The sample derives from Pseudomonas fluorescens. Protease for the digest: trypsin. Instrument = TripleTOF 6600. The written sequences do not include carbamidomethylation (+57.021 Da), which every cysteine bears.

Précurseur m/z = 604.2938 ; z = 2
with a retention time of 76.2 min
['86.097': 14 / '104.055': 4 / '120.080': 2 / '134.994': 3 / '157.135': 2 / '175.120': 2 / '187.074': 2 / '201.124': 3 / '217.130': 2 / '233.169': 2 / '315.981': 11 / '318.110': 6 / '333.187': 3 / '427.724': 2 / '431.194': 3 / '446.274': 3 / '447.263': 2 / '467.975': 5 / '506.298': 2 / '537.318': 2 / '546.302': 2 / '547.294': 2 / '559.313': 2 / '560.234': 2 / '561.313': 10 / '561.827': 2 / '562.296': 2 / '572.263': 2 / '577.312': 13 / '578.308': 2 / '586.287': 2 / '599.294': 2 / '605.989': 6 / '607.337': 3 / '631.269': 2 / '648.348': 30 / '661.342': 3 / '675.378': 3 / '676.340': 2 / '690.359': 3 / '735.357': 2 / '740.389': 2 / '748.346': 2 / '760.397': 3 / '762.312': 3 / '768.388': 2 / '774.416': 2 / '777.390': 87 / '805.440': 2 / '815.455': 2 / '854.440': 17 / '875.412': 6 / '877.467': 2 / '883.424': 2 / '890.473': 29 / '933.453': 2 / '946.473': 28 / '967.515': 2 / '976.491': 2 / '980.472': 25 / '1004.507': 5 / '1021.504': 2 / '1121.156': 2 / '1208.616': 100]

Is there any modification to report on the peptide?
No, none to report.

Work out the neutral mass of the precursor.
Subtract 1.00728 from the m/z and multiply the result by 2: 1206.573 Da.

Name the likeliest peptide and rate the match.
#1 DAMIEAMIASR: high

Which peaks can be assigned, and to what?
777.390 [y7], 648.348 [y6], 890.473 [y8], 86.097 [immonium L/I], 577.312 [y5], 318.110 [b3], 875.412 [b8], 104.055 [immonium M], 431.194 [b4], 446.274 [y4], 333.187 [y3], 762.312 [b7], 631.269 [b6], 1021.504 [y9], 175.120 [y1], 560.234 [b5], 187.074 [b2]

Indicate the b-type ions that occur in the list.
b2, b3, b4, b5, b6, b7 and b8.